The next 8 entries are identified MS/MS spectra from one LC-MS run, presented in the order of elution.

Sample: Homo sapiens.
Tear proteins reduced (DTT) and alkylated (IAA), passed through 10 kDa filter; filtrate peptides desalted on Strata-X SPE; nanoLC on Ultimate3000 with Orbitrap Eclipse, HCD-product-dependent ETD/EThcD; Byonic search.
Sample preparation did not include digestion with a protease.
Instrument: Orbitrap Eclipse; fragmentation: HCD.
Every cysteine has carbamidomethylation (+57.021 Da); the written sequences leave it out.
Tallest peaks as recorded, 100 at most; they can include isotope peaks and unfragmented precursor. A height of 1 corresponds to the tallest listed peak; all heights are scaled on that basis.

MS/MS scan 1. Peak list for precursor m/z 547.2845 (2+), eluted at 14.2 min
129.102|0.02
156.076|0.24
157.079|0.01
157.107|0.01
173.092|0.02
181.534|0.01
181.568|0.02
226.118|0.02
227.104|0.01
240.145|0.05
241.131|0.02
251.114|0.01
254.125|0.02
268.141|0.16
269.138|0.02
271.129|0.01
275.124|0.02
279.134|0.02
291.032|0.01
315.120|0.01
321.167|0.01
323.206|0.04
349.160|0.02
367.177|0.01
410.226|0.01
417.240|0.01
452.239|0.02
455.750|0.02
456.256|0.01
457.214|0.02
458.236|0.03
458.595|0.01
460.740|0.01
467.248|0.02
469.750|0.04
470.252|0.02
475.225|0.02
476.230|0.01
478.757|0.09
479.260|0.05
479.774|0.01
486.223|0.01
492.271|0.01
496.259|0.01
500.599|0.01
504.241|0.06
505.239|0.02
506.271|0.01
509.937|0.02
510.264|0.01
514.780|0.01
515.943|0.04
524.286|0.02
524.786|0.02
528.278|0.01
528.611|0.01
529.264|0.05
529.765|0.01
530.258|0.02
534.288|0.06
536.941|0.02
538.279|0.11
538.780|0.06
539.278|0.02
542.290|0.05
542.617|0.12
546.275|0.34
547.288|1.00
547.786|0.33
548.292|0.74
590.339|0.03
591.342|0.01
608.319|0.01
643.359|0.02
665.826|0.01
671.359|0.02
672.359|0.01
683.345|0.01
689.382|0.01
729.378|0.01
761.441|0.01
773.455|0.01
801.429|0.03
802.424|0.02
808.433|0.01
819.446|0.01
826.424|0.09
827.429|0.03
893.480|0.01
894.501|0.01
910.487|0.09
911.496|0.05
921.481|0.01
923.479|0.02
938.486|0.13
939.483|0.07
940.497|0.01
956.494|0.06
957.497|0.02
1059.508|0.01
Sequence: [Gln->pyro-Glu]-QRPPKPGGHH
Est. probability: 99%
Modified residues: cyclisation to pyroglutamate on the N-terminus
Explained intensity: 49%
From protein: Proline-rich protein 4 (PRR4, Q16378)
Residues whose order the peaks leave open: Q1-R2, P4-K5, P6-G8
Matched peaks:
547.288 parent^2
547.786 parent^2 isotope
156.076 y1
268.141 b2
938.486 b9
538.279 parent-18^2
826.424 y8
939.483 b9 isotope
504.241 y5
538.780 parent-18^2 isotope
240.145 a2
469.750 b9^2
323.206 int PPK
827.429 y8 isotope
590.339 b5
801.429 b8
470.252 b9^2 isotope
275.124 y2-18
349.160 int PGGH
539.278 parent-18^2 2nd isotope
505.239 y5 isotope
157.079 y1 isotope
591.342 b5 isotope
729.378 y7
921.481 b9-17
460.740 b9-18^2
251.114 b2-17

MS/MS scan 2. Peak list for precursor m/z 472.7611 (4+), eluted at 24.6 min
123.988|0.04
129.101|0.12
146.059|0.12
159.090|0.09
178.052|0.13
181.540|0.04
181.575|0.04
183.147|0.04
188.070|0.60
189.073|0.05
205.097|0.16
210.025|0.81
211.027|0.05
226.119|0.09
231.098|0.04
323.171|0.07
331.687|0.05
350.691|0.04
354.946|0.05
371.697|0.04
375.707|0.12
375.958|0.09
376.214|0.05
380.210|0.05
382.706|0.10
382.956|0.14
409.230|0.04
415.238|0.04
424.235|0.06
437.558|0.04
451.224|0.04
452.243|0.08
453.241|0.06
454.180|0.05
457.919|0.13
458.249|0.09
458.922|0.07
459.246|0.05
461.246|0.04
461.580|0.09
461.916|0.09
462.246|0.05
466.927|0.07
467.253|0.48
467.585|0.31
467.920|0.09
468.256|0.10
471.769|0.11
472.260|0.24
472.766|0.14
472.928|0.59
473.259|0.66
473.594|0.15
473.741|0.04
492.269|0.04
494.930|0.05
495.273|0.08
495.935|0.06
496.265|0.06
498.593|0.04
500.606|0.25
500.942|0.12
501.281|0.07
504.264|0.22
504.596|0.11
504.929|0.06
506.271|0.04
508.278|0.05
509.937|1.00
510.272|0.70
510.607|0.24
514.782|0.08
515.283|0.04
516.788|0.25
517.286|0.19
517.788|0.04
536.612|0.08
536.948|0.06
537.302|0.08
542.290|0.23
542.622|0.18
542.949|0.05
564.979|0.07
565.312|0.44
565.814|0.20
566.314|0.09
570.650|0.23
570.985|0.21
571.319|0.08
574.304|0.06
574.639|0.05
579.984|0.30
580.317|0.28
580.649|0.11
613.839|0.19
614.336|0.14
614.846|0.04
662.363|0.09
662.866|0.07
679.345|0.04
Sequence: GKPQGPPPPPQGGRPPRPA
Est. probability: 90%
Modified residues: none
Explained intensity: 14%
From protein: Basic salivary proline-rich protein 4 (PRB4, P10163)
Residues whose order the peaks leave open: G1-P6, P10-A19
Matched peaks:
565.312 b6
516.788 y10^2
613.839 y12^2
517.286 y10^2 isotope
472.766 parent^4
614.336 y12^2 isotope
226.119 b5-17^2
662.363 b7
566.314 b6 isotope
323.171 b7-17^2
508.278 y10-17^2
380.210 b8^2
331.687 b7^2
517.788 y10^2 2nd isotope
371.697 b8-17^2
451.224 b5-17

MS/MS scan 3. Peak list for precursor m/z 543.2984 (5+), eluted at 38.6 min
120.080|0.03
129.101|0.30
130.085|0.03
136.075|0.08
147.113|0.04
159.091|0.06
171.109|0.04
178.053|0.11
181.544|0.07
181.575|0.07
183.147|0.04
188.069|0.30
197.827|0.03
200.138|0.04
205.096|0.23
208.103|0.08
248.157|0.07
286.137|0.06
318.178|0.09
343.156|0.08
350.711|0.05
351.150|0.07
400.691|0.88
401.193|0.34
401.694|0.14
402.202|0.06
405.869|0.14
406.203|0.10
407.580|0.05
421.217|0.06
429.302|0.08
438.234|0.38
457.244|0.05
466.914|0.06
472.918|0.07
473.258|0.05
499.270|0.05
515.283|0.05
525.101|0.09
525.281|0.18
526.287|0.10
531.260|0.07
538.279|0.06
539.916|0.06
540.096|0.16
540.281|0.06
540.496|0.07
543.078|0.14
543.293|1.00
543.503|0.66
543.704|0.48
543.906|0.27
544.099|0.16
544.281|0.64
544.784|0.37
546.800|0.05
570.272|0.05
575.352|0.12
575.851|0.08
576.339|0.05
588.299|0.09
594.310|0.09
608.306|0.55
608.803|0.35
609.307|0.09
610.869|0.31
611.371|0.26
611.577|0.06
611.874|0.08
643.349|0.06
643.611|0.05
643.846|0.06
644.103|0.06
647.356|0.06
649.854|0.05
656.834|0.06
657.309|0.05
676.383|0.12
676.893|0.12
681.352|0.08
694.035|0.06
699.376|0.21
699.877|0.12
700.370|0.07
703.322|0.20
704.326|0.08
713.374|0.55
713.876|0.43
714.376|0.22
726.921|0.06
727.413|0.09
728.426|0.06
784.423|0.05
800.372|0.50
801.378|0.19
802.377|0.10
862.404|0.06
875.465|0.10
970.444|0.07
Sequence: AAKMEVKKCVDTMAYEKRVLITK
Est. probability: 90%
Modified residues: only the fixed ones
Explained intensity: 12%
From protein: Secretoglobin family 1D member 1 (SCGB1D1, O95968)
Residues whose order the peaks leave open: A1-E5, V6-V10, Y15-E16, K17-I21
Matched peaks:
610.869 y10^2
129.101 y1-18
611.371 y10^2 isotope
575.352 y9^2
676.383 y11^2
611.874 y10^2 2nd isotope
136.075 imm. Y
681.352 b12^2
429.302 y7^2
575.851 y9^2 isotope
531.260 b5
248.157 y2
726.921 y12^2
784.423 y13^2
407.580 y10^3
147.113 y1
130.085 y1-17

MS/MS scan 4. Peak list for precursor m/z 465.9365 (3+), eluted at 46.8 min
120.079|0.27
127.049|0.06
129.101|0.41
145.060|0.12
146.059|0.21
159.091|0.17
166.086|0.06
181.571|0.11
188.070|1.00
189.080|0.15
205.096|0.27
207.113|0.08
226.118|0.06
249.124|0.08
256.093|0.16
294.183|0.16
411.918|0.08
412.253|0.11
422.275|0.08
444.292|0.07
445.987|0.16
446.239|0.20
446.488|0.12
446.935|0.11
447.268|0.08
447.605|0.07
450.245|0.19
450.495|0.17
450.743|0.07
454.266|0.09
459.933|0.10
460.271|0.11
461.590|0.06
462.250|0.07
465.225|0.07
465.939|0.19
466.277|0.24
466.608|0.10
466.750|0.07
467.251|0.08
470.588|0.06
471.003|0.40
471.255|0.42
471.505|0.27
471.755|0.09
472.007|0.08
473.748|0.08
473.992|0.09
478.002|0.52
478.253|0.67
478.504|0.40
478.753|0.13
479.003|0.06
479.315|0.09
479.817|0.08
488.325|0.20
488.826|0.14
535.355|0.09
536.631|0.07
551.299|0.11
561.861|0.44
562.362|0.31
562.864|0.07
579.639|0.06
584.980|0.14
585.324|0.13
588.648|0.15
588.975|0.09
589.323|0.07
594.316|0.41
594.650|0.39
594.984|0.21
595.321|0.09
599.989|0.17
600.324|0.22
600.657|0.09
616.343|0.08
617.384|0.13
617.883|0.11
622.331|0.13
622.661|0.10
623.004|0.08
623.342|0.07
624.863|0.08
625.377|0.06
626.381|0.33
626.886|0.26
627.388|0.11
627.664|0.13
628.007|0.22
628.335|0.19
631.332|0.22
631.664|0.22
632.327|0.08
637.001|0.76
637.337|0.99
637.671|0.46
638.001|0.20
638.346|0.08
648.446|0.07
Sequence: GSEFAQKLLKKF
Est. probability: 99%
Modified residues: none
Explained intensity: 23%
From protein: Extracellular glycoprotein lacritin (LACRT, Q9GZZ8)
Residues whose order the peaks leave open: A5-K7
Matched peaks:
561.861 y9^2
626.381 y10^2
562.362 y9^2 isotope
120.079 imm. F
626.886 y10^2 isotope
466.277 parent^3 isotope
488.325 y8^2
465.939 parent^3
294.183 y2
256.093 b3-18
488.826 y8^2 isotope
617.384 y10-18^2
145.060 b2
617.883 y10-18^2 isotope
627.388 y10^2 2nd isotope
460.271 parent-17^3
446.935 y11^3
459.933 parent-18^3
466.608 parent^3 2nd isotope
535.355 y4
422.275 y3
447.268 y11^3 isotope
447.605 y11^3 2nd isotope
562.864 y9^2 2nd isotope
648.446 y5
444.292 y7-17^2
166.086 y1
127.049 b2-18

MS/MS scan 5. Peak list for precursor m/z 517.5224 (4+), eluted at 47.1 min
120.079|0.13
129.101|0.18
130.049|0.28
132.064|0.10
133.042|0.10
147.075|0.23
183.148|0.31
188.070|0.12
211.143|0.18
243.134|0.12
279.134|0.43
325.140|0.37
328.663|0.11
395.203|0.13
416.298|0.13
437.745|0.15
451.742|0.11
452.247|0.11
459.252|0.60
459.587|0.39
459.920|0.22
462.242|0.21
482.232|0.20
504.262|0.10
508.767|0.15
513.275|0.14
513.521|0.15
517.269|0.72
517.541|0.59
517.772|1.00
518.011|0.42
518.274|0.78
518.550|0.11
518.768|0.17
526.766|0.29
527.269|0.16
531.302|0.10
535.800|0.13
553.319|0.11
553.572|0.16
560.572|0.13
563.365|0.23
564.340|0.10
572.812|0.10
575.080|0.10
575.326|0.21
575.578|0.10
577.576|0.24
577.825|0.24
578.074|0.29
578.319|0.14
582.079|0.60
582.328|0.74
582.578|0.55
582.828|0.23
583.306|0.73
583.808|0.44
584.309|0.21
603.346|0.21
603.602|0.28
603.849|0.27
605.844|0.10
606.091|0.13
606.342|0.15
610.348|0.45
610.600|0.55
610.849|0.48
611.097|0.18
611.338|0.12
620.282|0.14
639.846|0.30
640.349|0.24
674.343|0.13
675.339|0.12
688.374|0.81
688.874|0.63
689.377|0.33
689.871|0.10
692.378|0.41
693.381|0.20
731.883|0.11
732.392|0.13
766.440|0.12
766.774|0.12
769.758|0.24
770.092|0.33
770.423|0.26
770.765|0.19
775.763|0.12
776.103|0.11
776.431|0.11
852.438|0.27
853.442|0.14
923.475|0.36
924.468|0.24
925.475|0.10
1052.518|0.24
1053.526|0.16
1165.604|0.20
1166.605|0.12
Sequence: KKCSTSPLLEACEFLRK
Est. probability: 99%
Modified residues: only the fixed ones
Explained intensity: 33%
From protein: Lactotransferrin (LTF, P02788)
Residues whose order the peaks leave open: C3-S4, C12-E13, L15-K17
Matched peaks:
688.374 y11^2
583.306 y9^2
688.874 y11^2 isotope
459.252 y11^3
583.808 y9^2 isotope
459.587 y11^3 isotope
923.475 y7
689.377 y11^2 2nd isotope
639.846 y10^2
526.766 y8^2
852.438 y6
1052.518 y8
640.349 y10^2 isotope
563.365 y4
459.920 y11^3 2nd isotope
584.309 y9^2 2nd isotope
462.242 y7^2
1165.604 y9
129.101 b2^2
527.269 y8^2 isotope
1053.526 y8 isotope
853.442 y6 isotope
395.203 b7^2
120.079 imm. F
416.298 y3
1166.605 y9 isotope
451.742 b8^2
731.883 y12^2
452.247 b8^2 isotope
572.812 b10^2
133.042 imm. C(cam)
504.262 b4

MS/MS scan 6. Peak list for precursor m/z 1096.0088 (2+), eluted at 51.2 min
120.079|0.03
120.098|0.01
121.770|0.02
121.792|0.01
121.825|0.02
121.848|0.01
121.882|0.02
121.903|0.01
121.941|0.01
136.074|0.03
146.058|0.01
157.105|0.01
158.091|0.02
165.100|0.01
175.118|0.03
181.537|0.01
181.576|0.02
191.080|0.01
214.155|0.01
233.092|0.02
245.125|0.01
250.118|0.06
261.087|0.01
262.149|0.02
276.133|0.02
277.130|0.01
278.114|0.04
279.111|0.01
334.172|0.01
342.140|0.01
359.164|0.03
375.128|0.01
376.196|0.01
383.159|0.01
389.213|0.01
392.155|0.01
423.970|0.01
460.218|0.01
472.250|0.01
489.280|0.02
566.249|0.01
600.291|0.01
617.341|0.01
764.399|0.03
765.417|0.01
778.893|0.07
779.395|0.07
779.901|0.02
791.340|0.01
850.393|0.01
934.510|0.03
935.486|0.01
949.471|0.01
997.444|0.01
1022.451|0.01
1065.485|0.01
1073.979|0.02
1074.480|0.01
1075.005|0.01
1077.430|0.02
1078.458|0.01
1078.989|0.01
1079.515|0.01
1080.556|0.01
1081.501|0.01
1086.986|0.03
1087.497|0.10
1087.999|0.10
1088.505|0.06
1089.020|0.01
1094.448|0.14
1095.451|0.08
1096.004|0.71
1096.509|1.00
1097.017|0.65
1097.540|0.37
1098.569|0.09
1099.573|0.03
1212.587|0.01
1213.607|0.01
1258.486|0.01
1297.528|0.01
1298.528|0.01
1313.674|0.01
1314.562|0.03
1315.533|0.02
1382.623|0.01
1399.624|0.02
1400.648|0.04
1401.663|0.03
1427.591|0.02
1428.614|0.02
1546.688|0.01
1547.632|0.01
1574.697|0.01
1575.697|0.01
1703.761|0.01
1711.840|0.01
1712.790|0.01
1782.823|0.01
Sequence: NYNAGDRSTDYGIFQINSR
Est. probability: 99%
Modified residues: none
Explained intensity: 71%
From protein: Lysozyme C (LYZ, P61626)
Residues whose order the peaks leave open: N1-Y2, A4-D6, D10-Y11, G12-I13
Matched peaks:
1096.509 parent^2 isotope
1096.004 parent^2
1097.017 parent^2 2nd isotope
1087.999 parent-17^2 isotope
1087.497 parent-17^2
778.893 y13^2
779.395 y13^2 isotope
1088.505 parent-17^2 2nd isotope
250.118 a2
278.114 b2
136.074 imm. Y
175.118 y1
120.079 imm. F
1086.986 parent-18^2
934.510 y8
359.164 y3-17
764.399 y6
779.901 y13^2 2nd isotope
1399.624 a13
276.133 int FQ
1427.591 b13
1077.430 b10-17
158.091 y1-17
489.280 y4
262.149 y2
1546.688 a14
460.218 int DRST
1212.587 y10
245.125 y2-17
392.155 b3
1313.674 y11
1080.556 y9-17
791.340 b7
376.196 y3
1574.697 b14
1575.697 b14 isotope
261.087 b2-17
375.128 b3-17
617.341 y5
1297.528 b12-17
1782.823 y16-17
1298.528 b12-17 isotope
472.250 y4-17

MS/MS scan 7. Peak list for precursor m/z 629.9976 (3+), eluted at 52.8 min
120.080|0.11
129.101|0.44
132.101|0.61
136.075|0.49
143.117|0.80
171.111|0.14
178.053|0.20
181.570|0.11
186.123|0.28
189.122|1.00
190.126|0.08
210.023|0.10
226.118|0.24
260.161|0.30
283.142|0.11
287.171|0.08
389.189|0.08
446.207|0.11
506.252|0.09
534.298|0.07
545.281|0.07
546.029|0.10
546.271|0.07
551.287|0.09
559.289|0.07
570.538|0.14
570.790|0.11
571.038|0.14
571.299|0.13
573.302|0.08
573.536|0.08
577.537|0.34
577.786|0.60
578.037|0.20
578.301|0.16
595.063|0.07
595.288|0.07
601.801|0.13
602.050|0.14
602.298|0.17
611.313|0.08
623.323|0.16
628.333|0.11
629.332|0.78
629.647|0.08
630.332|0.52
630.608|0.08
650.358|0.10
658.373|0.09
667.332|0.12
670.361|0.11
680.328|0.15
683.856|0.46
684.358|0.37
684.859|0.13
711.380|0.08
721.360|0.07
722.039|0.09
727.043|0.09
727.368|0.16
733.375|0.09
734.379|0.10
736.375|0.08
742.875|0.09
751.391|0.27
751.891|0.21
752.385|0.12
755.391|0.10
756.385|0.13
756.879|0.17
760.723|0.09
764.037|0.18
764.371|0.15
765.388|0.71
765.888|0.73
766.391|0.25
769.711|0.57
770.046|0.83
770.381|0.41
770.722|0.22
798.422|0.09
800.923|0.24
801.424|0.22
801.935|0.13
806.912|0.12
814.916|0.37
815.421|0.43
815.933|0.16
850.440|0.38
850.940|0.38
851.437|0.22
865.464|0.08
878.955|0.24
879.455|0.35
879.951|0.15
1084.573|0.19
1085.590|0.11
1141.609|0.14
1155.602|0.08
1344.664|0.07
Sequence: GKTTYEKYLGPQYVAGI
Est. probability: 99%
Modified residues: none
Explained intensity: 44%
From protein: Lactotransferrin (LTF, P02788)
Residues whose order the peaks leave open: G1-K2, T4-Y5, K7-L9
Matched peaks:
189.122 y2
765.888 b13^2 isotope
765.388 b13^2
132.101 y1
136.075 imm. Y
683.856 b12^2
815.421 b14^2 isotope
850.940 b15^2 isotope
850.440 b15^2
814.916 b14^2
684.358 b12^2 isotope
879.455 b16^2 isotope
260.161 y3
186.123 b2
766.391 b13^2 2nd isotope
878.955 b16^2
851.437 b15^2 2nd isotope
1084.573 b9
756.879 b13-17^2
879.951 b16^2 2nd isotope
680.328 b6
1141.609 b10
171.111 y2-18
684.859 b12^2 2nd isotope
571.299 b10^2
756.385 b13-18^2
446.207 int GPQY
283.142 int GPQ
650.358 y6
551.287 b5
287.171 b3
190.126 y2 isotope
611.313 b11-17^2
559.289 int PQYVA

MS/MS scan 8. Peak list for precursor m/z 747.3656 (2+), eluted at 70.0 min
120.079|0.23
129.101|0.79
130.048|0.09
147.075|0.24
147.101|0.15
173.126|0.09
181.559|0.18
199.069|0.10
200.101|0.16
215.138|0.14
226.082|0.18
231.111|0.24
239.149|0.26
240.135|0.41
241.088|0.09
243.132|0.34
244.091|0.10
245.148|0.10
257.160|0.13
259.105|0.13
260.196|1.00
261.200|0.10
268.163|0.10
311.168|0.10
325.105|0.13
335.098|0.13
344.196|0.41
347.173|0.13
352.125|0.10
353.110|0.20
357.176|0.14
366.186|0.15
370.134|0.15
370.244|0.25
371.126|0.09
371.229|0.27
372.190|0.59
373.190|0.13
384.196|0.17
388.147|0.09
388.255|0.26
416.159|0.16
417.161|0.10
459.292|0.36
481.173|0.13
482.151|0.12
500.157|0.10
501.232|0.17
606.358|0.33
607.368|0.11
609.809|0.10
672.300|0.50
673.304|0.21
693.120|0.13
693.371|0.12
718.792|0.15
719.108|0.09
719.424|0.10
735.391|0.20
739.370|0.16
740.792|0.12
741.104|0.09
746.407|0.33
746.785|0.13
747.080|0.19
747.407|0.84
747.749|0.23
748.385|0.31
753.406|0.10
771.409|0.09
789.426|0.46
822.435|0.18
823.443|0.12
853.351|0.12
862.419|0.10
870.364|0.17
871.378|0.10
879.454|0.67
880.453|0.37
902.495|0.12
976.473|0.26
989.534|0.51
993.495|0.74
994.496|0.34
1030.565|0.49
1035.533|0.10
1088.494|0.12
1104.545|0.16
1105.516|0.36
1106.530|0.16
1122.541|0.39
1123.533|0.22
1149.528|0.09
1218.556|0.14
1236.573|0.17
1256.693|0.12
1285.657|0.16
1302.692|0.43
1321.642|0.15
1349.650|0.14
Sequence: [Gln->pyro-Glu]-QFIENGSEFAQKL
Est. probability: 99%
Modified residues: cyclisation to pyroglutamate on the N-terminus
Explained intensity: 46%
From protein: Extracellular glycoprotein lacritin (LACRT, Q9GZZ8)
Residues whose order the peaks leave open: Q1-F2, S7-E8, K12-L13
Matched peaks:
260.196 y2
993.495 y9
879.454 y8
372.190 b3
672.300 b6
344.196 a3
1122.541 y10
880.453 y8 isotope
1105.516 y10-17
459.292 y4
243.132 int IE
994.496 y9 isotope
606.358 y5
371.229 y3-17
976.473 y9-17
388.255 y3
370.244 y3-18
231.111 a2
120.079 imm. F
673.304 b6 isotope
226.082 int EN-18
822.435 y7
501.232 b4
870.364 b8-18
200.101 int AQ
357.176 int IEN
215.138 int IE-28
257.160 int QK
259.105 b2
373.190 b3 isotope
347.173 int FAQ
823.443 y7 isotope
244.091 int EN
261.200 y2 isotope
862.419 y8-17
388.147 int ENGS